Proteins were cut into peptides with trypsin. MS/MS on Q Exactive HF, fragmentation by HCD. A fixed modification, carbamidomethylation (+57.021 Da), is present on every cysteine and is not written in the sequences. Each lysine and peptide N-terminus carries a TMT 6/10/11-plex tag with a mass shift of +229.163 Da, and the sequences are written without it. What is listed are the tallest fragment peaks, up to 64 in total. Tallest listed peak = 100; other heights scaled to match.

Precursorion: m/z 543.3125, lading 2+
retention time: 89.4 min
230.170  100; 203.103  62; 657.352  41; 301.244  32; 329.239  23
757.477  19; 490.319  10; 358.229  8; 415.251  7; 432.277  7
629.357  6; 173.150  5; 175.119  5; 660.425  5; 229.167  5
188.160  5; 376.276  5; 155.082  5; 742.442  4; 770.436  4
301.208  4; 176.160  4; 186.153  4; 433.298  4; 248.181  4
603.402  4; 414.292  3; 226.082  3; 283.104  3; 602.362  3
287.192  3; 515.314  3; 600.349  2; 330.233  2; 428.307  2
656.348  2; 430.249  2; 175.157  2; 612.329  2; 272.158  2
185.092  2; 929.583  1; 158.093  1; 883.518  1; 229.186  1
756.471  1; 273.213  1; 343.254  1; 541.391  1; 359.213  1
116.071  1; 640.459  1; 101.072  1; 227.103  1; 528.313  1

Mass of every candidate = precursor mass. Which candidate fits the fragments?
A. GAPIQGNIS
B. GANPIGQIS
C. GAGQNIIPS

Which one? C, GAGQNIIPS.

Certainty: secure
Peak identities: 230.170 is cleaved tag, 203.103 is y2+, 657.352 is b5+, 358.229 is b2+, 415.251 is b3+, 629.357 is a5+, 742.442 is a6+, 770.436 is b6+, 287.192 is b1+, 330.233 is a2+, 185.092 is y2-H2O+, 883.518 is b7+, 101.072 is Imm-Q